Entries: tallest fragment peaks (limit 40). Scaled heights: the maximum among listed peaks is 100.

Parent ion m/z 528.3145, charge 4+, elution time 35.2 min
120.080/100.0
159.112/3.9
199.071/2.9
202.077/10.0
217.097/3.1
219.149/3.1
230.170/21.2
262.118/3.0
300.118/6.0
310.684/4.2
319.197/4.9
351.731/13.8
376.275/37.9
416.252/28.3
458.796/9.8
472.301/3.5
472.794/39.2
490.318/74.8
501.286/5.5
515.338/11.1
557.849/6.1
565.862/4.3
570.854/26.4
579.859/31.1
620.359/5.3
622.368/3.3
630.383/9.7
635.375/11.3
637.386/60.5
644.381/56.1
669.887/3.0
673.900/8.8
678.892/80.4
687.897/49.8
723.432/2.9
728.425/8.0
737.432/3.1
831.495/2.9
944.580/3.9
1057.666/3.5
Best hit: [TMT6plex]-K[TMT6plex]DEILTESVFNK[TMT6plex]
Match probability: 0.99
Modified residues: a TMT 6/10/11-plex tag on the N-terminus, a TMT 6/10/11-plex tag on K1 and a TMT 6/10/11-plex tag on K12
Monoisotopic mass: 2109.2290 Da
Bond coverage: 10 of 11
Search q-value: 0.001
Protein: glycine dehydrogenase (aminomethyl-transferring) (gcvP, A0A411DL98)
Protein positions: 464-475
Order not shown by the fragments: K1-D2
Marked peaks: 120.080 F immonium | 678.892 b8-H2O^2+ | 490.318 y2 | 637.386 y3 | 644.381 b7^2+ | 687.897 b8^2+ | 472.794 b4^2+ | 376.275 y1 | 579.859 b6^2+ | 416.252 b3^2+ | 570.854 b6-H2O^2+ | 230.170 cleaved tag | 351.731 b2^2+ | 635.375 b7-H2O^2+ | 728.425 b9-H2O^2+ | 620.359 y3-NH3 | 319.197 y3^2+ | 310.684 y3-NH3^2+ | 944.580 b4 | 1057.666 b5 | 737.432 b9^2+ | 262.118 FN internal | 831.495 b3

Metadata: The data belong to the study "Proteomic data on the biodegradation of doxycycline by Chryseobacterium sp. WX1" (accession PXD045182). Sampled organism(s): Chryseobacterium sp. P567. Proteins were proteolysed with trypsin. The spectra come from Orbitrap Exploris 480, and fragmentation was by HCD.